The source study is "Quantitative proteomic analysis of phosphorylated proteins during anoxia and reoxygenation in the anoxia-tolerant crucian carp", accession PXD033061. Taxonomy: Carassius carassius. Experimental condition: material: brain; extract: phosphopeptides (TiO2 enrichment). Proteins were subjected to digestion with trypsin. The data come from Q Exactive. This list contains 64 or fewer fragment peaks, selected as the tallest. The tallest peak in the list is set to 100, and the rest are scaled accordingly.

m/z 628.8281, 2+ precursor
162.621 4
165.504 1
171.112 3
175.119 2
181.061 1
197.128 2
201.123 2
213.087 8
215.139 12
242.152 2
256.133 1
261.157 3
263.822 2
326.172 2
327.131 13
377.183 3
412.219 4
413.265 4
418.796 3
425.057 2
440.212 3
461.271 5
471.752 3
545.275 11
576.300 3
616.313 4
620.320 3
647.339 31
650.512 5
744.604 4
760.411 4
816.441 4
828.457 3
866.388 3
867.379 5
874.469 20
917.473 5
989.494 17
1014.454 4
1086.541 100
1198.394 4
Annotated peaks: y2 +NK = 261.157 | y4 +SL = 461.271 | y5 +D = 576.300 | y6 +A = 647.339 | y7 +I = 760.411 | y8 +N = 874.469 | y9 +D = 989.494 | y10 +P = 1086.541 | b2 +GI = 171.112 | b9-NH3 = 866.388 | p-NH3²⁺ = 620.320 | int(SL) = 201.123 | int(PD) = 213.087 | int(IPD) = 326.172 | int(PDN) = 327.131 | int(IPDN) = 440.212
Peptide candidates:
#1 GIPDNIADSLNK, 0.50
#2 GLPDNIADSLNK, 0.50
These differ only by I and L, which have the same mass.
Observed mass: 1255.642 Da